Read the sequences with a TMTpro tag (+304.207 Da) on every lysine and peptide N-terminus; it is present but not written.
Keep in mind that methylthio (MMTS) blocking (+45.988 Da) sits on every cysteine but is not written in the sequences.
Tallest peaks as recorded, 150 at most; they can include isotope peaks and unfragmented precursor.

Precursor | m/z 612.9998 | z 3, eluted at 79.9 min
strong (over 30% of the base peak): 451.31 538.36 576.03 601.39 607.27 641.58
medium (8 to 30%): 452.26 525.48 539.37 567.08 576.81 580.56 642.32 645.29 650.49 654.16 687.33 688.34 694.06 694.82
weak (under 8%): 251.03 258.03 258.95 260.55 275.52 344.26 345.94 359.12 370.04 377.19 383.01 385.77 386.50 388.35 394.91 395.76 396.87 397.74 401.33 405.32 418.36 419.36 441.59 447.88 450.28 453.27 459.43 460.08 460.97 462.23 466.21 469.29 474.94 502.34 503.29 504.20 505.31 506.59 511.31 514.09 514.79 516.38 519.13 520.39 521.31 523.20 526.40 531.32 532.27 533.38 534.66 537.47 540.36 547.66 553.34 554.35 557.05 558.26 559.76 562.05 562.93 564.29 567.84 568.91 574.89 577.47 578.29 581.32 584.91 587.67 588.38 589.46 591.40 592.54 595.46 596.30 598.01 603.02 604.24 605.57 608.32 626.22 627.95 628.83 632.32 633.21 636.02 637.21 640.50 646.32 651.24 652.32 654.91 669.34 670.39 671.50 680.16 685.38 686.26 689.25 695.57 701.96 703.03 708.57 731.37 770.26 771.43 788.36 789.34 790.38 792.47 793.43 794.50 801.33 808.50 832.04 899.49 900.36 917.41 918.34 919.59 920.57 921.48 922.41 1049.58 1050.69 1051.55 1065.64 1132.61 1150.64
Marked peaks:
451.31 → y1 +K
538.36 → y2 +S
687.33 → y3 +C
788.36 → y4 +T
917.41 → y5 +E
459.43 → y5^2
654.16 → y9^2
418.36 → b1 +L
531.32 → b2 +L
792.47 → b5 +GGF
396.87 → b5^2
920.57 → b6 +Q
460.97 → b6^2
1049.58 → b7 +E
525.48 → b7^2
576.03 → b8^2 +T
650.49 → b9^2 +C
694.06 → b10^2 +S
669.34 → y3-H2O
450.28 → y5-H2O^2
567.08 → b8-H2O^2
641.58 → b9-H2O^2
607.27 → precursor-H2O^3
419.36 → b1 13C
452.26 → y1 13C
539.37 → y2 13C
688.34 → y3 13C
789.34 → y4 13C
793.43 → b5 13C
918.34 → y5 13C
921.48 → b6 13C
1050.69 → b7 13C
What it could be: {"LLGGFQETCSK": "99%"}
Elemental formula: C68[13C]14H135N15[15N]4O23S2 | Precursor mass error: +0.3 ppm | Matched intensity: 68% | Bond coverage: 8 of 10 | From protein: Guanine nucleotide-binding protein-like 3 (GNL3, Q9BVP2) | Protein positions: 243-253 | Precursor neutral mass: 1835.978 Da | Order taken from the database: G3-F5

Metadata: Organism of origin: Homo sapiens. Streptavidin pull-down of biotinylated proteins, on-bead LysC/trypsin digestion, TMTpro 16-plex labelling, high-pH reversed-phase fractionation into 5 fractions; nanoLC C18 on Orbitrap Fusion Lumos, SPS-MS3 reporter quantitation. Recorded for this sample: strain: neuroblastoma cell line expressing inducible ALK-BirA*; material: cells; extract: streptavidin pull-down of biotinylated proteins. Digestion of the proteins employed trypsin. Which instrument and fragmentation? Orbitrap Fusion Lumos and CID. MS2 resolution: low (0.5 m/z tolerance).